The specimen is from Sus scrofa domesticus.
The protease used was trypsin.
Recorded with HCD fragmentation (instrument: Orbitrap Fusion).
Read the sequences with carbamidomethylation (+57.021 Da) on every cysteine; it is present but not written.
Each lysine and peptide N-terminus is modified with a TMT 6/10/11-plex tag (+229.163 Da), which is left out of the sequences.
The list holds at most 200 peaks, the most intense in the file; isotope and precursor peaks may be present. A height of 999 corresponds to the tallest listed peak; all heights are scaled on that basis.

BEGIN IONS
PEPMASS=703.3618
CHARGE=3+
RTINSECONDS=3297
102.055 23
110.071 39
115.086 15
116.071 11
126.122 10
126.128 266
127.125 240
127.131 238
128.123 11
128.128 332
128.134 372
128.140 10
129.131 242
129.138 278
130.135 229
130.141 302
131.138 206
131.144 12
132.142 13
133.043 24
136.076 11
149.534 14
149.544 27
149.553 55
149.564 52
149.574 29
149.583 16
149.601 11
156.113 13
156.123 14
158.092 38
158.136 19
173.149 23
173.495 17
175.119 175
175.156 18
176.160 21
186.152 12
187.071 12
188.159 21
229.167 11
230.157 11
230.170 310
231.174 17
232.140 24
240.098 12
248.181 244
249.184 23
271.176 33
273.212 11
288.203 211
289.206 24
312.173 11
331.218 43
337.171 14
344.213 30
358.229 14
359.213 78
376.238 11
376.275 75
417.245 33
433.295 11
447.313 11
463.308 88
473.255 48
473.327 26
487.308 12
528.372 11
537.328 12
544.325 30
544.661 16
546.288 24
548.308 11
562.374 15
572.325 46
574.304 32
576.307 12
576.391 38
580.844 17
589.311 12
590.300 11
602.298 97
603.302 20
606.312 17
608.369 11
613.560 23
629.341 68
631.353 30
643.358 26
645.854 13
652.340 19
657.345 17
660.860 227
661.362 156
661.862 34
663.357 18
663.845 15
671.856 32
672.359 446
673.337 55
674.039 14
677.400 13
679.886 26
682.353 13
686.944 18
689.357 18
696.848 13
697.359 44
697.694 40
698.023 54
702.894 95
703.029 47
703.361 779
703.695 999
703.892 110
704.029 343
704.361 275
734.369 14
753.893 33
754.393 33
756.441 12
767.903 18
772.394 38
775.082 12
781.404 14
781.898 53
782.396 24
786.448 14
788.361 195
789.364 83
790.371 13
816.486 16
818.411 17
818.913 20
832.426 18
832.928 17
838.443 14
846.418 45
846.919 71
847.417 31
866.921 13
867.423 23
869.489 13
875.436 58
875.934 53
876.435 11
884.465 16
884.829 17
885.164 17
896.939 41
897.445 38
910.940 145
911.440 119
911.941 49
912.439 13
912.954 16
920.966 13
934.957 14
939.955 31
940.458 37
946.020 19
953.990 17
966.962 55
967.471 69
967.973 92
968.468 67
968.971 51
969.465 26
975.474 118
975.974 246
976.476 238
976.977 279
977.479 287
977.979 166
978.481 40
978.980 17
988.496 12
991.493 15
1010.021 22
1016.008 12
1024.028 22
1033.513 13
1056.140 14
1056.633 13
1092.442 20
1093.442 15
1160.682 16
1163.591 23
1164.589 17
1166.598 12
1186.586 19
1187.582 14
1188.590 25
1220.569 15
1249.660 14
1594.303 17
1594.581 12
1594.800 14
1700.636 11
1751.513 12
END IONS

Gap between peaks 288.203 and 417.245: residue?
Measured gap 129.042 versus residue mass 129.043: a match to glutamate (E).

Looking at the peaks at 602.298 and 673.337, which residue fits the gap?
For a gap of 71.039, the match is alanine (A), with residue mass 71.037.

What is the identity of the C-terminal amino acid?
R (arginine).

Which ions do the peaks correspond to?
175.12 is y1, 288.20 is y2, 417.25 is y3, 546.29 is y4, 537.33 is y7 2+, 1160.68 is y8, 580.84 is y8 2+, 660.86 is y9 2+, 753.89 is y11 2+, 818.41 is y12 2+, 875.44 is y13 2+, 359.21 is b1, 473.26 is b2, 602.30 is b3, 673.34 is b4, 788.36 is b5, 1092.44 is b8, 781.90 is b10 2+, 846.42 is b11 2+, 910.94 is b12 2+, 158.09 is y1-NH3, 271.18 is y2-NH3, 652.34 is y9-NH3 2+, 866.92 is y13-NH3 2+, 331.22 is a1, 574.30 is a3, 697.36 is p-H2O 3+, 703.36 is p 3+, 528.37 is int(GLK), 102.06 is immonium E, 133.04 is immonium C(cam), 230.17 is tag ion, 126.12 is reporter ion, 126.13 is reporter ion, 127.13 is reporter ion, 127.13 is reporter ion, 128.12 is reporter ion, 128.13 is reporter ion, 128.13 is reporter ion, 128.14 is reporter ion, 129.13 is reporter ion, 129.14 is reporter ion, 130.14 is reporter ion, 130.14 is reporter ion, 131.14 is reporter ion, 131.14 is reporter ion, 132.14 is reporter ion iso1, 231.17 is tag ion iso1, 289.21 is y2 iso1, 603.30 is b3 iso1, 661.36 is y9 2+ iso1, 661.86 is y9 2+ iso2, 697.69 is p-H2O 3+ iso1, 698.02 is p-H2O 3+ iso2, 703.70 is p 3+ iso1, 704.03 is p 3+ iso2, 704.36 is p 3+ iso3, 754.39 is y11 2+ iso1, 782.40 is b10 2+ iso1, 789.36 is b5 iso1, 790.37 is b5 iso2, 818.91 is y12 2+ iso1, 846.92 is b11 2+ iso1, 847.42 is b11 2+ iso2, 867.42 is y13-NH3 2+ iso1, 875.93 is y13 2+ iso1, 876.44 is y13 2+ iso2, 911.44 is b12 2+ iso1, 911.94 is b12 2+ iso2, 912.44 is b12 2+ iso3, 1093.44 is b8 iso1

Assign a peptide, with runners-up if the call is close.
ENEADCSGLKEELR
Confidence in the match: 99%
Runners-up: none

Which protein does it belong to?
Glutathione S-transferase omega-1 (GSTO1, Q9N1F5), residues 134 to 147; number of other genes with the same peptide: 2.

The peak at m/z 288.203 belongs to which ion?
That's y2 at m/z 288.203, in other words the last 2 residues (LR), charge 1+.